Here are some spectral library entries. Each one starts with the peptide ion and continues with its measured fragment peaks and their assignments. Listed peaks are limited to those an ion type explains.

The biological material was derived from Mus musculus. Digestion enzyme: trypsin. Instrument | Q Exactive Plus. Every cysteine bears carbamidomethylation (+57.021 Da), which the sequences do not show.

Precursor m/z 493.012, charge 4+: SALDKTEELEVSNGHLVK
147.113	35	y1
159.076	51	b2
187.107	11	int(VS)
215.139	21	int(EL-CO)
231.096	13	int(TE)
243.134	20	int(EL)
244.129	15	int(DK)
246.181	18	y2
360.141	12	int(TEE)
496.324	11	y4
553.346	26	y5
667.389	29	y6
737.391	12	y7-NH3
754.422	100	y7
853.492	44	y8
874.414	11	b8
982.530	18	y9
Assignment confidence: 99%